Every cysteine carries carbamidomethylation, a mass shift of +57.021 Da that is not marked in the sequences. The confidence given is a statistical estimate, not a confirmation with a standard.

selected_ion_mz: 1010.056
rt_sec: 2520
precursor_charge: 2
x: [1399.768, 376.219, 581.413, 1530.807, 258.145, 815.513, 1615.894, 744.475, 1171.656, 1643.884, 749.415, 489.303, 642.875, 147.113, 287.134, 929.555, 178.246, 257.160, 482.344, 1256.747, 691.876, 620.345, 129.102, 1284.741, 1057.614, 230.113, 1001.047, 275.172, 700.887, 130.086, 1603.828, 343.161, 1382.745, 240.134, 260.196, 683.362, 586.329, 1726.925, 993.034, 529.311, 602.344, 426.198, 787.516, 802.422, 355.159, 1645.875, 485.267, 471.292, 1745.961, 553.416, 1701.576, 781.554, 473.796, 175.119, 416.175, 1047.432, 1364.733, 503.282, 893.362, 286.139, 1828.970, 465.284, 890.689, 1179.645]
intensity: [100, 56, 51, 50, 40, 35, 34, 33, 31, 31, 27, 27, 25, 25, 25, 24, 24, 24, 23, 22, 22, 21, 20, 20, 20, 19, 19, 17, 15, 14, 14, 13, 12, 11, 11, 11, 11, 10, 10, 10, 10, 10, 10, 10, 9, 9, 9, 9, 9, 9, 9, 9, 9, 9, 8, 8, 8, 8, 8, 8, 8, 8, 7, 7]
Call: RLVIVYANQNIDMLTQK
Match probability: 99%
Explained intensity: 74%
Bonds covered: 13 of 16
Neutral mass: 2018.097 Da
Order not shown by the fragments: R1-I4
Annotated peaks:
y1+ +K 147.113
y2+ +Q 275.172
y3+ +T 376.219
y4+ +L 489.303
y5+ +M 620.345
b4+ 482.344
b5+ +V 581.413
b6+ +Y 744.475
b7+ +A 815.513
b8+ +N 929.555
b8++ 465.284
b9+ +Q 1057.614
b9++ 529.311
b10+ +N 1171.656
b10++ 586.329
b11+ +I 1284.741
b11++ 642.875
b12+ +D 1399.768
b13+ +M 1530.807
b14+ +L 1643.884
y1-H2O+ 129.102
y1-NH3+ 130.086
y2-H2O+ 257.160
y2-NH3+ 258.145
y4-H2O+ 471.292
b12-NH3+ 1382.745
b12-NH3++ 691.876
b15-H2O+ 1726.925
a5+ 553.416
a7+ 787.516
a11+ 1256.747
a14+ 1615.894
prec-H2O++ 1001.047
int TQ 230.113
int NID 343.161

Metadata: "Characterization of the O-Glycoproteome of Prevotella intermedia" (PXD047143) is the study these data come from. The sample was obtained from Prevotella intermedia ATCC 25611 = DSM 20706. Sample details: strain: ATCC 25611. The peptides come from proteins digested with trypsin. Instrument | Orbitrap Fusion Lumos.